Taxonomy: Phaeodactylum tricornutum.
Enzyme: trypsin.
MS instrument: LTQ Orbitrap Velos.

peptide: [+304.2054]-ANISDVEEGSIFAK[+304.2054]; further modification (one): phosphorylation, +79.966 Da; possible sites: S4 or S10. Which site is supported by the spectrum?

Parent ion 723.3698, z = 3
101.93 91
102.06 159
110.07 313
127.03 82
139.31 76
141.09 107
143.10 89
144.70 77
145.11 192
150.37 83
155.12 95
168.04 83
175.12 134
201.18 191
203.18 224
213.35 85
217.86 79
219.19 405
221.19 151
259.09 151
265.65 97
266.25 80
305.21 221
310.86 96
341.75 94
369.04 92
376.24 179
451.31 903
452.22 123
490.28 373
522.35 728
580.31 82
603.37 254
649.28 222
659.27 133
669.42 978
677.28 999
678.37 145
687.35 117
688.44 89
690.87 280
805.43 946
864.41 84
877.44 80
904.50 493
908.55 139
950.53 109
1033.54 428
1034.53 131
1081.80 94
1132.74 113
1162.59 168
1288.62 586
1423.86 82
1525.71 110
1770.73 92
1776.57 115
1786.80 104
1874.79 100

Placement on S10 fits b5 at 805.43, b6 at 904.50 and b7 at 1033.54; placement on S4 does not. The site is S10, that is, [+304.2054]-ANISDVEEGS[+79.9663]IFAK[+304.2054].

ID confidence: confident, 99%
Interpreted peaks:
- y1, 451.31
- y2, 522.35
- y3, 669.42
- b1, 376.24
- b2, 490.28
- b3, 603.37
- b5, 805.43
- b6, 904.50
- b7, 1033.54
- b8, 1162.59
- y6-H3PO4, 908.55
- y10-H3PO4²⁺, 690.87
- b10-H3PO4, 1288.62
- imm(E), 102.06
- whole tag, 305.21